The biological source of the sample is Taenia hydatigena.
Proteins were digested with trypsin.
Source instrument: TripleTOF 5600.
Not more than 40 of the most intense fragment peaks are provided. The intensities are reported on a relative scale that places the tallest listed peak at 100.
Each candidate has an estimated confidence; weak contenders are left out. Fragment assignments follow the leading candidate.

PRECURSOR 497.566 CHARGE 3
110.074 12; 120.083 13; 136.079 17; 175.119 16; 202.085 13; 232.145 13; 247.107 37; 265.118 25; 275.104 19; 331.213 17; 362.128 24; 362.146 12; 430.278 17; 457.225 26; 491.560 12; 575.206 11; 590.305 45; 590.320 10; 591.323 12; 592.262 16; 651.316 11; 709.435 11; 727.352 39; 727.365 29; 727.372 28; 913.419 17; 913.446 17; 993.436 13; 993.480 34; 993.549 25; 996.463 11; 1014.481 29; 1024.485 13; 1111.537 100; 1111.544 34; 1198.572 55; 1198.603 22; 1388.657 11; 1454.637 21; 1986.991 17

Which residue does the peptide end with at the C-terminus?
Arginine, R.

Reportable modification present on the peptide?
Yes, specifically carbamidomethylation on C8.

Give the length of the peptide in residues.
It has 12 residues.

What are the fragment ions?
175.119: y1
331.213: y3
430.278: y4
590.305: y5
727.365: y6
913.446: y7
457.225: y7²⁺
1014.481: y8
1111.544: y9
1198.572: y10
275.104: b2-H2O
362.128: b3-H2O
265.118: a2
491.560: p-H2O³⁺

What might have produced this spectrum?
EYSPTWHC(+57.02)VVGR, 99%

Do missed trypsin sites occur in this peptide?
No missed cleavages.

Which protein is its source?
Dynein light chain (TcWFU_003123, A0ABR4QK59, Taenia crassiceps), residues 50 to 61.

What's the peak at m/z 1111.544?
m/z 1111.544 is identified as y9, representing the last 9 residues (PTWHCVVGR), charge 1+.

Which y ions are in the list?
y1, y3, y4, y5, y6, y7, y8, y9 and y10.